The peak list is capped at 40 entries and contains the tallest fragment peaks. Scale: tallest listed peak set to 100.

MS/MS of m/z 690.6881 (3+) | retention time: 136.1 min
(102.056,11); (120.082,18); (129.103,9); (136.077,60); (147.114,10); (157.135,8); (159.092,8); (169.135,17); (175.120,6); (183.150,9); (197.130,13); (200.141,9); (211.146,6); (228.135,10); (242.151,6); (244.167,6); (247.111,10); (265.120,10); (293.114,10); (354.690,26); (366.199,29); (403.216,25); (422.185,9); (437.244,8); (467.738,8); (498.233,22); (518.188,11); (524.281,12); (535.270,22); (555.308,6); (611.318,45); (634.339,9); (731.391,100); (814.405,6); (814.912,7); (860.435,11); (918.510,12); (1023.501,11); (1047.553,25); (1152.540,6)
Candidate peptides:
1. ERPDLPPIQ[+0.9840]YEPVLC[+57.0215]SR (prob. 99%)
PTMs: deamidation on Q9 and carbamidomethylation on C15
Calculated monoisotopic mass: 2069.0252 Da
Intensity explained: 80%
Taxon: Homo sapiens
Observed mass: 2069.042 Da
Peak labels: 102.056 (a1) | 136.077 (Imm-Y) | 169.135 (int(PV-CO)) | 175.120 (y1) | 183.150 (int(LP-CO)) | 197.130 (int(PV)) | 211.146 (int(LP)) | 265.120 (int(Q[+0.9840]Y-CO)) | 293.114 (int(Q[+0.9840]Y)) | 354.690 (b6 2+) | 366.199 (y6 2+) | 403.216 (b7 2+) | 422.185 (y3) | 437.244 (int(PPIQ[+0.9840])) | 498.233 (b4) | 524.281 (b9 2+) | 535.270 (y4) | 611.318 (b5) | 634.339 (y5) | 731.391 (y6) | 860.435 (y7) | 918.510 (b8) | 1023.501 (y8) | 1047.553 (b9) | 1152.540 (y9)

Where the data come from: organism=Homo sapiens. The sample: method: Q Exactive, LC-MS/MS. Peptides were generated by digestion with trypsin. Fragmented by HCD.